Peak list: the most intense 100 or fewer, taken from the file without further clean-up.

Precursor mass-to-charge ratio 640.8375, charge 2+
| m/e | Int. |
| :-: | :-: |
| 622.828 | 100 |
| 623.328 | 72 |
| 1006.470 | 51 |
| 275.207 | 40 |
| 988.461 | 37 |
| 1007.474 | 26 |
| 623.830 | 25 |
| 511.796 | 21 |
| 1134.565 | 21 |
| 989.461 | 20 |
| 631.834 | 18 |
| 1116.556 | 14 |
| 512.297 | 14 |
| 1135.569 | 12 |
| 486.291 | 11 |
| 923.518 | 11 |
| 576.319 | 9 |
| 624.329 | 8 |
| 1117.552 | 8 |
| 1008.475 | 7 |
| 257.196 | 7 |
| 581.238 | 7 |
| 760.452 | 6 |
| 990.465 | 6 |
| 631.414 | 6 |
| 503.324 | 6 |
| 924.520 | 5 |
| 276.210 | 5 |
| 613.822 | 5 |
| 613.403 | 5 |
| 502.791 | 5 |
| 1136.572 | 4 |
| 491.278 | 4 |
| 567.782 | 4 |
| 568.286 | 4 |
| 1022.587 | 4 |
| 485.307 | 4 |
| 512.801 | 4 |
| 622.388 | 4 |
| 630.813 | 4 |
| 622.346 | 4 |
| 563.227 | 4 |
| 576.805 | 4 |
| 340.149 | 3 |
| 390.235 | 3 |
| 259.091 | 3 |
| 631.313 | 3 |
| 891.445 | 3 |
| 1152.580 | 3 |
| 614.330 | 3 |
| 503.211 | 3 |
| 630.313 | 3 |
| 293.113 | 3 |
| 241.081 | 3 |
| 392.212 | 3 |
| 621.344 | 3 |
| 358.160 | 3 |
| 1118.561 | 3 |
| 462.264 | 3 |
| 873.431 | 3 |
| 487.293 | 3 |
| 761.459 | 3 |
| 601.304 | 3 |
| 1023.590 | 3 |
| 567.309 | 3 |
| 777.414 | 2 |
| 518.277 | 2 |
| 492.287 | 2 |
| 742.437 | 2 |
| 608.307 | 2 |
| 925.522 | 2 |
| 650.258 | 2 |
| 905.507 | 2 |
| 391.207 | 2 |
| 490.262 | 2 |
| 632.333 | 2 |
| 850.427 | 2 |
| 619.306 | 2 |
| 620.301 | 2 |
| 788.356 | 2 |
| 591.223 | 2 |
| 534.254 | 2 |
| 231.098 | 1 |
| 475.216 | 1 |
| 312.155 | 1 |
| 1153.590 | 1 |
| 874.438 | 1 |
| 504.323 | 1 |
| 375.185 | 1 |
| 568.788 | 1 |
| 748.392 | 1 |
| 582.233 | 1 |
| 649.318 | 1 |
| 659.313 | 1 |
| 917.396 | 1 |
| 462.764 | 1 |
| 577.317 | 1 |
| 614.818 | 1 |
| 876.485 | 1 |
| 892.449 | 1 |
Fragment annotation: 231.098 = a2; 241.081 = b2-H2O; 257.196 = y2-H2O; 259.091 = b2; 275.207 = y2; 276.210 = y2 13C; 293.113 = internal-YE; 340.149 = b3-H2O; 358.160 = b3; 390.235 = y3; 462.264 = y7++; 462.764 = y7++ 13C; 485.307 = y4-H2O; 486.291 = y4-NH3; 487.293 = y4-NH3 13C; 502.791 = y8-H2O++; 503.211 = b4-H2O; 503.324 = y4; 504.323 = y4 13C; 511.796 = y8++; 512.297 = y8++ 13C; 512.801 = y8++ 13C2; 567.309 = y9-H2O++; 567.782 = b9++; 568.286 = b9++ 13C; 568.788 = b9++ 13C2; 576.319 = y9++; 613.403 = y5-H2O; 631.414 = y5; 631.834 = parent-H2O++; 632.333 = parent-H2O++ 13C; 650.258 = b5; 742.437 = y6-H2O; 760.452 = y6; 761.459 = y6 13C; 873.431 = b7-H2O; 874.438 = b7-H2O 13C; 891.445 = b7; 892.449 = b7 13C; 905.507 = y7-H2O; 923.518 = y7; 924.520 = y7 13C; 925.522 = y7 13C2; 988.461 = b8-H2O; 989.461 = b8-H2O 13C; 990.465 = b8-H2O 13C2; 1006.470 = b8; 1007.474 = b8 13C; 1008.475 = b8 13C2; 1022.587 = y8; 1023.590 = y8 13C; 1116.556 = b9-H2O; 1117.552 = b9-H2O 13C; 1118.561 = b9-H2O 13C2; 1134.565 = b9; 1135.569 = b9 13C; 1136.572 = b9 13C2
Candidate sequences: {"EEVYEKLDKK": "near certain"}
Share of listed intensity explained: 61%; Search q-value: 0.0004; Observed mass: 1279.660 Da; Residues whose order the peaks leave open: none

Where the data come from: Digestion protease: trypsin. The peptide ions were fragmented by CID; the mass spectrometer was LTQ Orbitrap Velos.